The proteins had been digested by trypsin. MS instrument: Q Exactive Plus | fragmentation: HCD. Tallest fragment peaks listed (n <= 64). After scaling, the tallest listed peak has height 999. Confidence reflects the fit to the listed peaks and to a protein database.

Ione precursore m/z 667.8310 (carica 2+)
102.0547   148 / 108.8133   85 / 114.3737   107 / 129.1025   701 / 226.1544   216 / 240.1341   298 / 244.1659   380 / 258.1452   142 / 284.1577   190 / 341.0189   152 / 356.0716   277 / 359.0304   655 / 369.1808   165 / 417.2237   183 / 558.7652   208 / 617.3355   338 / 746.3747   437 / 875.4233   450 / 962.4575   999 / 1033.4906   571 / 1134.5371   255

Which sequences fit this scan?
1) LSTASEETVQNR | firm, 99%

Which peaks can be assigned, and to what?
102.0547 (imm E), 284.1577 (b3-H2O), 417.2237 (y3), 558.7652 (y10-H2O 2+), 617.3355 (y5), 746.3747 (y6), 875.4233 (y7), 962.4575 (y8), 1033.4906 (y9), 1134.5371 (y10)

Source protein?
WD repeat-containing protein 62 (WDR62, O43379), residues 48 to 59.

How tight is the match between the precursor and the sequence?
Expected m/z 667.8310; deviation +0.1 ppm.

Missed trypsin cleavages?
The peptide contains none.

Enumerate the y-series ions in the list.
y3, y5, y6, y7, y8, y9 and y10.